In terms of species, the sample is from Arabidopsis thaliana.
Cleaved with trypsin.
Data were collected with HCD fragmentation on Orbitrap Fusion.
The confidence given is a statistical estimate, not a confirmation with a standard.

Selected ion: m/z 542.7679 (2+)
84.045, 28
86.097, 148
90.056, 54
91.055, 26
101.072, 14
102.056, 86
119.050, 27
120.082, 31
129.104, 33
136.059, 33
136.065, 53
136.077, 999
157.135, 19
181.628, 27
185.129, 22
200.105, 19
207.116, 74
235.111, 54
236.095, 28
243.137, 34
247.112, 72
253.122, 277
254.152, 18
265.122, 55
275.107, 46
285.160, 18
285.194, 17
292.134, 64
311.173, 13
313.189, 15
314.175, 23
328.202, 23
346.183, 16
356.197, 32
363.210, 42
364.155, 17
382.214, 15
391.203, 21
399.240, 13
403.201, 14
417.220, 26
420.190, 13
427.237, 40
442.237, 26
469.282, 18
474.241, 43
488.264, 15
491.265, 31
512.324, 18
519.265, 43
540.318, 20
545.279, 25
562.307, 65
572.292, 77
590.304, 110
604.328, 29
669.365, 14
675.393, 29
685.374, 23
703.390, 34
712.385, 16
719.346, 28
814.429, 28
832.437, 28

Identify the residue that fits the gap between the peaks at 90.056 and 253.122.
The gap is 163.066, which matches tyrosine (Y), residue mass 163.063.

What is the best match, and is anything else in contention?
YAGVGAAIEYA (99%)

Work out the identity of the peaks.
imm(E-H2O) (84.05), imm(L/I) (86.10), y1 (90.06), imm(E) (102.06), imm(Y) (136.08), internal-AI-CO (157.14), internal-AI (185.13), internal-GAA (200.11), a2 (207.12), b2 (235.11), internal-IE (243.14), y2 (253.12), internal-AGVG (285.16), b3 (292.13), internal-GAAI (313.19), internal-AIE (314.18), a4 (363.21), y3-H2O (364.16), b4 (391.20), a6 (491.27), b6 (519.27), a7 (562.31), b7-H2O (572.29), b7 (590.30), a8 (675.39), b8-H2O (685.37), b8 (703.39), b9-H2O (814.43), b9 (832.44)

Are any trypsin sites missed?
No, none.